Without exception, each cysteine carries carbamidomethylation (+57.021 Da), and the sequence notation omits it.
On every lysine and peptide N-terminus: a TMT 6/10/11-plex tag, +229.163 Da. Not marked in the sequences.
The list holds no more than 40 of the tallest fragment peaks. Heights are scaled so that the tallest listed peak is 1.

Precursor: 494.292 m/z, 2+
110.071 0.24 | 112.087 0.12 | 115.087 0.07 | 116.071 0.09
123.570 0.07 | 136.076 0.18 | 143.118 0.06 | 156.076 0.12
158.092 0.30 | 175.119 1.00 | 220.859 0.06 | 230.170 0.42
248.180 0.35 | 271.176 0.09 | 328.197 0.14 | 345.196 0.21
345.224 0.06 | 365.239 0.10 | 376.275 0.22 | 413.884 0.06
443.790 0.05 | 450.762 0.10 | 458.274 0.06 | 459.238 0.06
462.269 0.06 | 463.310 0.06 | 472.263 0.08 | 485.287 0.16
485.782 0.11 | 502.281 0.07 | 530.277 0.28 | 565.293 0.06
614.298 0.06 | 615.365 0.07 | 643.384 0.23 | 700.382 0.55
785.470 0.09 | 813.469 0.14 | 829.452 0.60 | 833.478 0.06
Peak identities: Imm-R-17 at 112.087 | y1-17 at 158.092 | y1 at 175.119 | tag ion at 230.170 | y2-17 at 271.176 | y3-17 at 328.197 | b1 at 345.196 | y3 at 345.224 | b2 at 459.238 | prec-18(2+) at 485.287 | prec-17(2+) at 485.782 | a3 at 502.281 | b3 at 530.277 | y6 at 643.384 | b5 at 700.382 | a6 at 785.470 | b6 at 813.469
Potential peptides: {"DNALGLR": "99%"}
PTMs: only the fixed ones; Cleavages seen: 6 of 6; Observed mass: 986.569 Da; Residues the ladder does not order: none

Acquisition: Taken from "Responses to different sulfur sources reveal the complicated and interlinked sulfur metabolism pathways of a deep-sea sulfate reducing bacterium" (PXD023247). Sample origin: Oceanidesulfovibrio marinus. Sample conditions: run type: fraction series; strain: CS1; material: cells. Proteins were cut into peptides with trypsin. Precursors were fragmented using HCD; instrument: Q Exactive Plus.